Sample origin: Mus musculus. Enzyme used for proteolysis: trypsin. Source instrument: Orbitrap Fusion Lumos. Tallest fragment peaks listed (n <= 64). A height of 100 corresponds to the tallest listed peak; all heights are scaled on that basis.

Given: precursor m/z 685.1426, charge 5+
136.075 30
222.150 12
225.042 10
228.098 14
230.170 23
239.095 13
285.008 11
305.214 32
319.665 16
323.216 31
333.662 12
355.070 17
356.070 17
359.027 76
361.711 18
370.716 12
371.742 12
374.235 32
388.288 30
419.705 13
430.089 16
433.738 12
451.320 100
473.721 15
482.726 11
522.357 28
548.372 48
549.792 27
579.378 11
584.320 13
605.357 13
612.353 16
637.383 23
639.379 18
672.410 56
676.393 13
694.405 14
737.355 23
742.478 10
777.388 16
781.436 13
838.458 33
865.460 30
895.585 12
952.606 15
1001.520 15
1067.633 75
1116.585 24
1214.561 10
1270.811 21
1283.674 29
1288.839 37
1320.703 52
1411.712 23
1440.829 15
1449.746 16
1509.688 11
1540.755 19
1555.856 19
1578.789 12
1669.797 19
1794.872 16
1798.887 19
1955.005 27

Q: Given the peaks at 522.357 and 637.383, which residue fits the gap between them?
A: Here the gap is 115.026, a match for aspartate (D) with its residue mass of 115.027.

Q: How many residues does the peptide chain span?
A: It contains 21 residues.

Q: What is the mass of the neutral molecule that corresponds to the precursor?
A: In daltons, 3420.677, from (m/z − 1.00728) × 5.

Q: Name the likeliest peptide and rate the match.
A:
1. [+304.2071]-K[+304.2071]GTGDC[+57.0215]S[+79.9663]DEEVDGK[+304.2071]ADGADAK[+304.2071]: 98%

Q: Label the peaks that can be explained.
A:
whole tag 305.214
y1 451.320
y2 522.357
int(DGK[+304.2071]) 605.357
y3 637.383
int(DGK[+304.2071]A) 676.393
b3 895.585
b4 952.606
b5 1067.633
b8-H3PO4 1411.712
y9 1440.829
b8 1509.688
b9-H3PO4 1540.755
y10 1555.856
b10-H3PO4 1669.797

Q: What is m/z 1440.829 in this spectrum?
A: The ion y9 gives the peak at m/z 1440.829; it corresponds to the last 9 residues (GKADGADAK), charge 1+.